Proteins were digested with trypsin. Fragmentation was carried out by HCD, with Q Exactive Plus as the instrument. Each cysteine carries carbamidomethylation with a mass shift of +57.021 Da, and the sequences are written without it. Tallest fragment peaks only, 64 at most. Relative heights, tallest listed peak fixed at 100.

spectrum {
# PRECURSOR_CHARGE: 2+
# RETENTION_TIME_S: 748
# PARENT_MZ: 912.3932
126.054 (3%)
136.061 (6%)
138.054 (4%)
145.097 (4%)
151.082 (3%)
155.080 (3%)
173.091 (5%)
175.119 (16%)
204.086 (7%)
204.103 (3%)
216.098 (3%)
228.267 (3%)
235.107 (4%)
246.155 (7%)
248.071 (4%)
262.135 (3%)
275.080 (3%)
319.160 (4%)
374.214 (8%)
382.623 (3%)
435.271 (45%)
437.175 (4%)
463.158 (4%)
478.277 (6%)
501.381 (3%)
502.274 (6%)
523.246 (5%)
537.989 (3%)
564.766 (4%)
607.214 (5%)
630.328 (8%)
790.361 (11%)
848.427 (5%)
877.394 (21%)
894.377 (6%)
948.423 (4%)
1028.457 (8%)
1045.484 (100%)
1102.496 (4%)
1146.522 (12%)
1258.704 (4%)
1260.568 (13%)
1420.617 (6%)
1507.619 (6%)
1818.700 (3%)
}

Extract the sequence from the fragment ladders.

A precursor at m/z 912.3932 with charge 2+ means a neutral mass of 1822.772 Da.

The y-ion series, read from the C-terminus, with a start of 19.018 (water plus a proton):
y1 175.119: +156.101 = R
y2 246.155: +71.036 = A
y3 374.214: +128.059 = Q
y4 502.274: +128.060 = Q
y5 630.328: +128.054 = Q
y6 790.361: +160.033 = C(+57.02)
y7 877.394: +87.033 = S
y8 948.423: +71.029 = A
y9 1045.484: +97.061 = P
y10 1146.522: +101.038 = T
y11 1260.568: +114.046 = N
y12 1420.617: +160.049 = C(+57.02)
The whole peptide (MH+) lies 403.16 above the last y ion, matching an open gap

That gives [403.16 Da]CNTPASCQQQAR; these steps do not settle the rest.

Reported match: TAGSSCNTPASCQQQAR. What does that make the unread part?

Gap 403.16 -> TAGSS (403.170)
The whole peptide comes to 1822.769 Da, against 1822.772 measured.

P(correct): 99%
Identified fragments: 145.097 is a(2); 155.080 is b(2)-H2O; 173.091 is b(2); 175.119 is y(1); 216.098 is NT internal; 246.155 is y(2); 248.071 is SC internal; 275.080 is CN internal; 374.214 is y(3); 463.158 is SCNT internal; 502.274 is y(4); 523.246 is y(9)^2; 564.766 is y(10)-H2O^2; 630.328 is y(5); 790.361 is y(6); 877.394 is y(7); 948.423 is y(8); 1028.457 is y(9)-NH3; 1045.484 is y(9); 1146.522 is y(10); 1260.568 is y(11); 1420.617 is y(12); 1507.619 is y(13)